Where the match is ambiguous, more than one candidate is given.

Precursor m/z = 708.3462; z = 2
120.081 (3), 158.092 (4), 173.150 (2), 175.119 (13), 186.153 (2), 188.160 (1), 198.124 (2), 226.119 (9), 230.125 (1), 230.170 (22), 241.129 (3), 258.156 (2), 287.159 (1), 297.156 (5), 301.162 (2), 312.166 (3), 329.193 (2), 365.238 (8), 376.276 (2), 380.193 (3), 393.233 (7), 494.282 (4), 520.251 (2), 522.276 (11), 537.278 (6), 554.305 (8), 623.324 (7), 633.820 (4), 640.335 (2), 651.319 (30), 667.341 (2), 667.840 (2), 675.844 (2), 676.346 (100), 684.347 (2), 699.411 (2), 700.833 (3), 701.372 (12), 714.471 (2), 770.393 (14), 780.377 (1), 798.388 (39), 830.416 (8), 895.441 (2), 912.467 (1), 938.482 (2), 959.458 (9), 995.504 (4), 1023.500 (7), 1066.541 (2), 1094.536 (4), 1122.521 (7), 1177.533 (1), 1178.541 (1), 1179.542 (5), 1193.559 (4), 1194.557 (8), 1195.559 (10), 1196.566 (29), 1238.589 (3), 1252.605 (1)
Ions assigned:
175.119  y1 +R
393.233  b1 +(tmt)-Y
522.276  b2 +E
651.319  b3 +E
798.388  b4 +F
895.441  b5 +P
1023.500  b6 +Q
1094.536  b7 +A
158.092  y1-NH3
258.156  y2-CH4SO
329.193  y3-CH4SO
554.305  y5-CH4SO
701.372  y6-CH4SO
830.416  y7-CH4SO
959.458  y8-CH4SO
780.377  b4-H2O
365.238  a1
494.282  a2
623.324  a3
770.393  a4
995.504  a6
1066.541  a7
676.346  prec-CH4SO(2+)
297.156  int PQA
120.081  Imm-F
230.170  whole tag
Match: (tmt)-YEEFPQAM(ox)R
Conf.: 99%
Could also be: none found
Molecular formula: C60[13C]4H95N14[15N]O19S
Source protein: GH15296p (Scp1, Q8MSI2)
Protein positions: 95-103
Precursor neutral mass: 1414.678 Da

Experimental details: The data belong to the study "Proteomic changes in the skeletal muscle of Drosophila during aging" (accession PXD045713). Origin (species): Drosophila melanogaster. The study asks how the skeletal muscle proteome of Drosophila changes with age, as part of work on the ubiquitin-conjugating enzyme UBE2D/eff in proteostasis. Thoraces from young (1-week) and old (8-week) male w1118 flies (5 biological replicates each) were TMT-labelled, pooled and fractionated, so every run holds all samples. Recorded for this sample: run type: fraction series; strain: w1118; material: thorax (skeletal muscle), male; mixed conditions: age 1 week and 8 weeks; fraction: 9. Proteins were cut into peptides with trypsin. Instrument used: Orbitrap Fusion. Fragmentation used: HCD.